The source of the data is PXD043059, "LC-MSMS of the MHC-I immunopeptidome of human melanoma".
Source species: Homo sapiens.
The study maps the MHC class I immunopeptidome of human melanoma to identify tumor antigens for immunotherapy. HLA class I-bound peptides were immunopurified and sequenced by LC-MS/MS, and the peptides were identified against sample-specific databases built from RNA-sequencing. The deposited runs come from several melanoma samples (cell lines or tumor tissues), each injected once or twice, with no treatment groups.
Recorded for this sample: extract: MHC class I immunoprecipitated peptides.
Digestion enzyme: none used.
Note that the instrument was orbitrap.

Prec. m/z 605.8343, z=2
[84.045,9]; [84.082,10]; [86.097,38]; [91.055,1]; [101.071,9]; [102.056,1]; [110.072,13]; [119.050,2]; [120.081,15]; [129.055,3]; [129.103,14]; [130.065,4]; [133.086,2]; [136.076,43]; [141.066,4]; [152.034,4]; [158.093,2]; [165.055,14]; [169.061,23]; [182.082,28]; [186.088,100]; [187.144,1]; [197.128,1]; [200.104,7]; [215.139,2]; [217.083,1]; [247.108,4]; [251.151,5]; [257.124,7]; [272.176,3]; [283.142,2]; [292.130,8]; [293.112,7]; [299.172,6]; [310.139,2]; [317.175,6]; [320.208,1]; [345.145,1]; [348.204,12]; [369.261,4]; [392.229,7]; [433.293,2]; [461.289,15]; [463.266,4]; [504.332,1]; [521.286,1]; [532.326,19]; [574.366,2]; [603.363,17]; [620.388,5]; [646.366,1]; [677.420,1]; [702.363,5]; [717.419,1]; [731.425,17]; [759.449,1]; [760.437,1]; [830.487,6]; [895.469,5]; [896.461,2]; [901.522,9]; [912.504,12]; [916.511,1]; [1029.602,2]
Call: GQIPLHLAAQY [99%]
Mods: none
Chemical formula: C56H87N15O15
Mass error: +2.8 ppm
Intensity explained: 72%
Precursor neutral mass: 1209.654 Da
Stretches of unproven order: G1-Q2, P4-L5
Identified fragments:
y1 +Y 182.082
y2 +Q 310.139
y6 702.363
y8 +PL 912.504
b2 +GQ 186.088
b3 +I 299.172
b6 +PLH 646.366
b7 +L 759.449
b8 +A 830.487
b9 +A 901.522
b10 +Q 1029.602
y2-18 292.130
y2-17 293.112
y8-17 895.469
b2-17 169.061
a2 158.093
int(AQ) 200.104
int(LH) 251.151
int(PLH) 348.204
int(IPLH) 461.289
int(PLHLA) 532.326
int(PLHLAA) 603.363
imm Q-17 84.045
imm L/I 86.097
imm Q 101.071
imm H 110.072
imm Y 136.076